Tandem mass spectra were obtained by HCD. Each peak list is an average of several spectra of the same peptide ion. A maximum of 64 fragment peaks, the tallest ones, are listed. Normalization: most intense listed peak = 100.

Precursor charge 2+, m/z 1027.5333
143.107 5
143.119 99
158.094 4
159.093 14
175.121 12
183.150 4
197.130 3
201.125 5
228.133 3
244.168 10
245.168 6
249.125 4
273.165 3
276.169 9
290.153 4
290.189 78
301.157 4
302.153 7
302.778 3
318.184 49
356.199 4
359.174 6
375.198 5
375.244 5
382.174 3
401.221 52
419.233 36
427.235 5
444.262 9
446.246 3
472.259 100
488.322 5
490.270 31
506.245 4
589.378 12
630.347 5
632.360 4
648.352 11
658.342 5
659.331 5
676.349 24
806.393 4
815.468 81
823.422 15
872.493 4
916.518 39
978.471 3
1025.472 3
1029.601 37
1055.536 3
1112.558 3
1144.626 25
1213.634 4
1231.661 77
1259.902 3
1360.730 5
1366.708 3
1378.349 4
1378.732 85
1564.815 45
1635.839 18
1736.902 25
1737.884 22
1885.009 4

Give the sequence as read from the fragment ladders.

Precursor: m/z 1027.5333; charge: 2+; neutral mass: 2053.052 Da.

y series read C-terminus first; origin at water plus a proton (19.018):
y1 175.121: +156.103 = R
y2 276.169: +101.048 = T
y4 488.322: +212.153 = tentatively L/I + V, order unknown
y5 589.378: +101.056 = T
y7 815.468: +226.090 = tentatively E + P, order unknown
y8 916.518: +101.050 = T
y9 1029.601: +113.083 = L/I
y10 1144.626: +115.025 = D
y11 1231.661: +87.035 = S
y12 1378.732: +147.071 = F
y13 1564.815: +186.083 = W
y14 1635.839: +71.024 = A
y15 1736.902: +101.063 = T
How far from the last y ion to MH+? 317.16 = an unresolved gap

b series (read from the N-terminus; start 1.007, a proton):
b 318.184: +317.177 = an unresolved gap
b 419.233: +101.049 = T
b 490.270: +71.037 = A
b 676.349: +186.079 = W
b 823.422: +147.073 = F
b 1025.472: +202.050 = tentatively D + S, order unknown

Reading, N- to C-terminus: [317.177 Da]TAWFSDLT[226.090 Da]T[212.153 Da]TR (unresolved stretches are given as masses). Any L could be I.

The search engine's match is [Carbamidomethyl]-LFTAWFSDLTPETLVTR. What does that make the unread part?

317.177 Da is [Carbamidomethyl]-LF, whose residues add up to 317.174.
226.090 Da is PE, whose residues add up to 226.095.
212.153 Da is LV, whose residues add up to 212.152.
The whole peptide comes to 2053.052 Da, against 2053.052 measured.

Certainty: 99%
Fragment matches:
472.259 b4-H2O
143.119 a1
1378.732 y12
815.468 y7
290.189 a2
1231.661 y11
401.221 b3-H2O
318.184 b2
1564.815 y13
916.518 y8
1029.601 y9
419.233 b3
490.270 b4
1144.626 y10
1736.902 y15
676.349 b5
1737.884 y15 isotope
1635.839 y14
823.422 b6
159.093 imm. W
175.121 y1
589.378 y5
648.352 a5
276.169 y2
359.174 int. TAW
1360.730 y12-H2O
488.322 y4
658.342 b5-H2O
201.125 int. VT
158.094 y1-NH3
506.245 int. FTAW
249.125 int. FT
1025.472 b8